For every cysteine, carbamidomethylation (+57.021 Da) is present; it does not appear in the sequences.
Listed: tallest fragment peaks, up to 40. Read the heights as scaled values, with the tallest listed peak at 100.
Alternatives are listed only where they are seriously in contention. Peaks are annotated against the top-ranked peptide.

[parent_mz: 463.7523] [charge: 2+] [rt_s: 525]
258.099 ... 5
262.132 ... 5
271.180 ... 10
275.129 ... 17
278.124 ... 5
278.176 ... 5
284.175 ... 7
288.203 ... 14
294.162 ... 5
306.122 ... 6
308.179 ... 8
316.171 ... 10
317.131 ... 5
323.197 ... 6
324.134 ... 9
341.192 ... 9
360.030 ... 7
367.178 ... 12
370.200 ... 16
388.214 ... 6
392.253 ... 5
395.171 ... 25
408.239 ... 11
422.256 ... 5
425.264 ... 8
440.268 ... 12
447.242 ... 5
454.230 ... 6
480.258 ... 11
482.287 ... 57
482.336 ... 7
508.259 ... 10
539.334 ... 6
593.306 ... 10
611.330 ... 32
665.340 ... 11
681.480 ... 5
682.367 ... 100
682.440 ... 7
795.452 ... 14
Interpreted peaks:
- y2, 288.203
- y3, 425.264
- y4, 482.287
- y5, 611.330
- y6, 682.367
- y7, 795.452
- b3, 316.171
- y2-NH3, 271.180
- y3-NH3, 408.239
- y6-NH3, 665.340
- int. EGH-H2O, 306.122
- int. EGH, 324.134
- int. AEGH, 395.171
Match: MLAEGHLR
Confidence: 99%
PTMs: none
Chemical formula: C39H67N13O11S
Calculated mass: 925.4804 Da
Error: +10.4 ppm
Source protein: MI domain-containing protein (LOC123427040, A0A8I6XF19)
Organism: Hordeum vulgare

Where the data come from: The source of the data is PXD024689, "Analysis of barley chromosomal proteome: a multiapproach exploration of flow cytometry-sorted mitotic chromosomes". Sample origin: Hordeum vulgare. Sample details: strain: Morex. The enzyme used for digestion was trypsin. Tandem mass spectra were obtained on maXis.